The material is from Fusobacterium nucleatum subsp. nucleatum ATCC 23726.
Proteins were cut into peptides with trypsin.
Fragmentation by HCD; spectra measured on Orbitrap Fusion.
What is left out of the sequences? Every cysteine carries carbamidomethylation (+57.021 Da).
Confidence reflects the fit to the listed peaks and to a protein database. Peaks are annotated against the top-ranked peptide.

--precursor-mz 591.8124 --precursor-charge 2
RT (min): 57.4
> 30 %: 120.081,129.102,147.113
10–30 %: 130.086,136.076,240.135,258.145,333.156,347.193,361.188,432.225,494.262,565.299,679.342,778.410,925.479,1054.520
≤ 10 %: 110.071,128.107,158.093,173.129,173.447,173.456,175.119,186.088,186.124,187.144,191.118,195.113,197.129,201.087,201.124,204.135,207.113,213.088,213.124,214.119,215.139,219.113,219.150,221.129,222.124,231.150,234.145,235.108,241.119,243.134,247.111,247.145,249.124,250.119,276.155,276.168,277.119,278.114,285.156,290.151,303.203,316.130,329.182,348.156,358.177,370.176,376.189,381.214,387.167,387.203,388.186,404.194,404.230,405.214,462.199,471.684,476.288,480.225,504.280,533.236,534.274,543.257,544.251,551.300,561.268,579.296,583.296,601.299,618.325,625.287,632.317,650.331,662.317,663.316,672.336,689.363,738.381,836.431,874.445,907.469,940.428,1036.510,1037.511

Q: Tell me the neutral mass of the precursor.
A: The neutral mass is 1181.610 Da, from (m/z − 1.00728) × 2.

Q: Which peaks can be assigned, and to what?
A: y1+ +K 147.113 | y2+ +E 276.155 | y3+ +A 347.193 | y4+ +F 494.262 | y5+ +A 565.299 | y6+ +N 679.342 | y7+ +V 778.410 | y8+ +F 925.479 | y9+ +E 1054.520 | b2+ +KE 258.145 | b3+ +F 405.214 | b4+ +V 504.280 | b5+ +N 618.325 | b6+ +A 689.363 | b7+ +F 836.431 | b8+ +A 907.469 | b9+ +E 1036.510 | y1-H2O+ 129.102 | y1-NH3+ 130.086 | y3-H2O+ 329.182 | y6-NH3+ 662.317 | b2-H2O+ 240.135 | b2-NH3+ 241.119 | b3-H2O+ 387.203 | b3-NH3+ 388.186 | b5-NH3+ 601.299 | b6-NH3+ 672.336 | a4+ 476.288 | precursor-NH3++ 583.296 | int NA-CO 158.093 | int NA 186.088 | int VN-CO 186.124 | int AF-CO 191.118 | int AE 201.087 | int VN 214.119 | int AF 219.113 | int FV-CO 219.150 | int FV 247.145 | int EF-CO 249.124 | int EF 277.119 | int VNA 285.156 | int AFA 290.151 | int NAF 333.156 | int FAE 348.156 | int EFV-H2O 358.177 | int FVN 361.188 | int EFV 376.189 | int NAFA 404.194 | int FVNA 432.225 | Imm-F 120.081 | b9+ isotope 1037.511

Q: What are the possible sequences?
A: KEFVNAFAEK (confidence 99%)

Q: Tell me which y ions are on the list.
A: y1, y2, y3, y4, y5, y6, y7, y8 and y9.

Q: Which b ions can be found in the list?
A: b2, b3, b4, b5, b6, b7, b8 and b9.